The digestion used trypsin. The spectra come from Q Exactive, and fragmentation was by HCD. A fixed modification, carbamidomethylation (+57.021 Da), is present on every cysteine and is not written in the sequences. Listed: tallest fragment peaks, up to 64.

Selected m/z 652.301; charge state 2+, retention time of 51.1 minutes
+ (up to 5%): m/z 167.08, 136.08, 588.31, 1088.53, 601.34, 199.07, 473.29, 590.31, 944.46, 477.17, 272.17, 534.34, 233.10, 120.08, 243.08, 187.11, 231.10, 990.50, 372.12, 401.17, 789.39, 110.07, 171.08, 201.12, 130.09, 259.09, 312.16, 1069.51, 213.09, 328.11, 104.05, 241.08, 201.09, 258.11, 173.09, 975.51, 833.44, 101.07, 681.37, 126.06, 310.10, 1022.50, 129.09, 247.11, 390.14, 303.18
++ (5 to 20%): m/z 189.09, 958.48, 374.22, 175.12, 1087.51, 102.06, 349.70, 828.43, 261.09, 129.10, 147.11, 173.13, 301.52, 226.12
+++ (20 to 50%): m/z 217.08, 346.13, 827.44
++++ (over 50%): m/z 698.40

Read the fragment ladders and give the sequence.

The precursor has m/z 652.301 and charge 2+, which gives a neutral mass of 1302.587 Da.

In the y series, reading runs from the C-terminus and begins at water plus a proton (19.018):
y1 175.12: +156.10 = R
y2 303.18: +128.06 = Q
y3 374.22: +71.04 = A
y4 473.29: +99.07 = V
y5 601.34: +128.05 = Q
y6 698.40: +97.06 = P
y7 827.44: +129.04 = E
y8 958.48: +131.04 = M
y9 1087.51: +129.03 = E
Difference between MH+ and the last y ion: 216.08 = maybe D + T, or E + S; order not shown

b series read N-terminus first; origin at a proton (1.007):
b2 217.08: +216.07 = maybe D + T, or E + S; order not shown
b3 346.13: +129.05 = E
b4 477.17: +131.04 = M

Together the steps give [216.07]EMEPQVAQR, with each open stretch written as its mass.

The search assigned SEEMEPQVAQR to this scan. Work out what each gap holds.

The gap of 216.07 is SE, calculated 216.075.
Whole peptide: calculated 1302.587 Da, measured 1302.587.

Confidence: secure, 99%
Peak labels: 698.40 y(6) | 217.08 b(2) | 346.13 b(3) | 827.44 y(7) | 189.09 a(2) | 958.48 y(8) | 374.22 y(3) | 175.12 y(1) | 1087.51 y(9) | 102.06 imm(E) | 349.70 y(6)++ | 261.09 EM internal | 226.12 PQ internal | 601.34 y(5) | 199.07 b(2)-H2O | 473.29 y(4) | 477.17 b(4) | 233.10 EM-CO internal | 243.08 EM-H2O internal | 231.10 EE-CO internal | 259.09 EE internal | 1069.51 y(9)-H2O | 328.11 b(3)-H2O | 104.05 imm(M) | 241.08 EE-H2O internal | 101.07 imm(Q) | 681.37 y(6)-NH3 | 303.18 y(2)